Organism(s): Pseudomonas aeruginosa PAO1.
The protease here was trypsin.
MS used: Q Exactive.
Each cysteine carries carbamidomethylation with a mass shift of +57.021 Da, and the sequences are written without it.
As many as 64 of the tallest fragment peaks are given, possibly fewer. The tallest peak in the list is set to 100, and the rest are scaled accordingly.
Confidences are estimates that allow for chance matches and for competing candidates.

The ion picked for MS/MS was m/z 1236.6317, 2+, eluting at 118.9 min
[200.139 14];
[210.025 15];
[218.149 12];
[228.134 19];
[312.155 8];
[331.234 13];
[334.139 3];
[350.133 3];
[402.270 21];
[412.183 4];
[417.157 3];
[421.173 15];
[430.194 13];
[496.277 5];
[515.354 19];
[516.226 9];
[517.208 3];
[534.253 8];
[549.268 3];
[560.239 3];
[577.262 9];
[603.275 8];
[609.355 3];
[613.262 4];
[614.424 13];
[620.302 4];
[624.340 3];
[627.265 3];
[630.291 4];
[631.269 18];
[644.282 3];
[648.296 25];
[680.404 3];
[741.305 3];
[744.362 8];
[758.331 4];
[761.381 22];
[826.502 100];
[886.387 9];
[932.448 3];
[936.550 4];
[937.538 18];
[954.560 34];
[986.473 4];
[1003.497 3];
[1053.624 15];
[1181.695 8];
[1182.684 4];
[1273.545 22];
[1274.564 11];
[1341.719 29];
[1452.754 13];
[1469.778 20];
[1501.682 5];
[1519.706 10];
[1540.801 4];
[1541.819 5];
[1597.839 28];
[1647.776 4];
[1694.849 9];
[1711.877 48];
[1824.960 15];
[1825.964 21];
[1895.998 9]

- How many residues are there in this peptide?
  Its length is 23 residues.

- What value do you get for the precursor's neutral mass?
  Multiplying (m/z − 1.00728) by 2 gives a neutral mass of 2471.249 Da.

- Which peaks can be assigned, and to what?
  218.149 y2 +AK; 331.234 y3 +L; 402.270 y4 +A; 515.354 y5 +L; 614.424 y6 +V; 826.502 y8 +PD; 954.560 y9 +Q; 1053.624 y10 +V; 1181.695 y11 +Q; 1341.719 y12 +C; 1469.778 y13 +Q; 1540.801 y14 +A; 1597.839 y15 +G; 1711.877 y16 +N; 1824.960 y17 +I; 1895.998 y18 +A; 228.134 b2 +NL; 430.194 b4 +SD; 577.262 b5 +F; 648.296 b6 +A; 761.381 b7 +I; 932.448 b9 +NG; 936.550 y9-H2O; 937.538 y9-NH3; 1452.754 y13-NH3; 1694.849 y16-NH3; 412.183 b4-H2O; 560.239 b5-NH3; 630.291 b6-H2O; 631.269 b6-NH3; 744.362 b7-NH3; 1501.682 b14-NH3; 200.139 a2; 549.268 a5; 620.302 a6; 312.155 int(PDV); 334.139 int(DFA); 350.133 int(SDF); 417.157 int(QCQ); 421.173 int(SDFA); 496.277 int(PDVLA); 516.226 int(QCQV); 609.355 int(PDVLAL); 1825.964 y17 isotope

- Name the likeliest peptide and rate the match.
  NLSDFAINGAQCQVQPDVLALAK (99%)